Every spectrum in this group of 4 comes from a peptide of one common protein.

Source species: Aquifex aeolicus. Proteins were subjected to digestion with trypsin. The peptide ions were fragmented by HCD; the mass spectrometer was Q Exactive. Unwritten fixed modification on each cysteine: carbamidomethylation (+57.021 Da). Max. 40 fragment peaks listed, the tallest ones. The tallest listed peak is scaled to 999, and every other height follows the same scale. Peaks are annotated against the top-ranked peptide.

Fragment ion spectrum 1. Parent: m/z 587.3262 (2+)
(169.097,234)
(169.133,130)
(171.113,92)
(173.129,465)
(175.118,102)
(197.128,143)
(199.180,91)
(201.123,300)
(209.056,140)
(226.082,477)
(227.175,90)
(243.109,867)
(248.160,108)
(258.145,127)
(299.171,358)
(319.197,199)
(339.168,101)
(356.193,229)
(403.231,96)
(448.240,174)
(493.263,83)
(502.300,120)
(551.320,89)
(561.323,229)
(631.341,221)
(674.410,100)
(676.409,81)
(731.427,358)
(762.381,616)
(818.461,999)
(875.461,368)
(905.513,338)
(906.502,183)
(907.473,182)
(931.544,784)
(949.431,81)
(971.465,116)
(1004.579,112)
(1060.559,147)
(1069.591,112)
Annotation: 248.16: y2 +TK, 319.20: y3 +A, 448.24: y4 +E, 561.32: y5 +L, 674.41: y6 +L, 731.43: y7 +G, 818.46: y8 +S, 931.54: y9 +L, 243.11: b2 +NQ, 356.19: b3 +L, 226.08: b2-NH3, 339.17: b3-NH3, 171.11: int. GL, 173.13: int. LS-CO, 199.18: int. LL-CO, 201.12: int. LS, 227.18: int. LL, 258.15: int. LSG
Hits:
* NQLSGLLEATK, 0.99

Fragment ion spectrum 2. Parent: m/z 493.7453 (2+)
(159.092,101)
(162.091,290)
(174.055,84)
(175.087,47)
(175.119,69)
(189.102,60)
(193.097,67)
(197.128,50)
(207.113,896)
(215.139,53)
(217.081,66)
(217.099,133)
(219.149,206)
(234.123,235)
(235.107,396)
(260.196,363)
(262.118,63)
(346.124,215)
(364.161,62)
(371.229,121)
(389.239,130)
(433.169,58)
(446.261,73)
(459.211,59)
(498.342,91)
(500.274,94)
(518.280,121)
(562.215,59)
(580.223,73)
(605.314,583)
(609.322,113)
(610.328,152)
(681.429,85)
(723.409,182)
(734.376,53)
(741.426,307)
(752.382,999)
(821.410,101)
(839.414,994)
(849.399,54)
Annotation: 260.20: y2 +LK, 389.24: y3 +E, 518.28: y4 +E, 605.31: y5 +S, 752.38: y6 +F, 839.41: y7 +S, 235.11: b2 +FS, 371.23: y3-H2O, 500.27: y4-H2O, 734.38: y6-H2O, 821.41: y7-H2O, 217.10: b2-H2O, 364.16: b3-H2O, 207.11: a2, 217.08: int. SE, 346.12: int. SEE, 459.21: int. SEEL
Hits:
* FSFSEELK, 0.99

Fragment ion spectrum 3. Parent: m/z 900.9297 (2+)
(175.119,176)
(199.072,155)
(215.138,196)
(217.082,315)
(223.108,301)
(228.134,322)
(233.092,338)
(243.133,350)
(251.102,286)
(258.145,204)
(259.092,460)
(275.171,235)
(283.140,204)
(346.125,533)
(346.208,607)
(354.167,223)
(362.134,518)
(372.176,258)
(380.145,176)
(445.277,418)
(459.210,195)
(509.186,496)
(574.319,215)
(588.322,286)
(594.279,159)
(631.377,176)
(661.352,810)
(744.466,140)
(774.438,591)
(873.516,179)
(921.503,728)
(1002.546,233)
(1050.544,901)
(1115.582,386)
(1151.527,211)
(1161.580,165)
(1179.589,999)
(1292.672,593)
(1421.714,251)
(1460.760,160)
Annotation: 275.17: y2 +QK, 346.21: y3 +A, 445.28: y4 +V, 574.32: y5 +E, 661.35: y6 +S, 774.44: y7 +L, 921.50: y8 +F, 1050.54: y9 +E, 1179.59: y10 +E, 1292.67: y11 +L, 1421.71: y12 +E, 251.10: b2 +YS, 380.15: b3 +E, 509.19: b4 +E, 258.15: y2-NH3, 1161.58: y10-H2O, 233.09: b2-H2O, 362.13: b3-H2O, 223.11: a2, 199.07: int. SE-H2O, 215.14: int. EL-CO, 217.08: int. SE, 243.13: int. EL, 259.09: int. EE, 346.13: int. SEE, 354.17: int. EEL-H2O, 372.18: int. EEL, 459.21: int. SEEL
Hits:
* YSEELEEFLSEVAQK, 0.99

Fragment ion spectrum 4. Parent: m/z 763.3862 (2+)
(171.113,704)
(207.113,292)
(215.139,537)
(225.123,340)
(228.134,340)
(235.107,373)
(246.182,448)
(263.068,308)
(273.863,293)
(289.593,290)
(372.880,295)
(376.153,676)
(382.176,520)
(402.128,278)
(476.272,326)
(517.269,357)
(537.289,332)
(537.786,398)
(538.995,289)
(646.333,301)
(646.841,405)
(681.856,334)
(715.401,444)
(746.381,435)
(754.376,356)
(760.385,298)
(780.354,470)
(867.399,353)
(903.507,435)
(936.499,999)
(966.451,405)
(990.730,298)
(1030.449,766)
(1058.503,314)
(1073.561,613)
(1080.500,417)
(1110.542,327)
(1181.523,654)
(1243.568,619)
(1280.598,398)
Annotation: 246.18: y2 +VK, 936.50: y8, 1073.56: y9 +H, 537.29: y9++, 646.33: y11++ +FA, 681.86: y12++ +A, 235.11: b2 +YA, 382.18: b3 +F, 760.39: b7, 1181.52: b10 +YEE, 1280.60: b11 +V, 207.11: a2, 754.38: precursor-H2O++, 537.79: y9++ isotope
Hits:
* YAFAHGIYEEVVK, 0.99

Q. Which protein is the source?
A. Ferrous iron transport protein B (feoB, O67296).

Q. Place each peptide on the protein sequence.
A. YSEELEEFLSEVAQK (173-187), YAFAHGIYEEVVK (232-244), FSFSEELK (582-589), NQLSGLLEATK (590-600).

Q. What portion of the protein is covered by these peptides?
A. The peptides cover 47 of the 689 residues, i.e. 7%.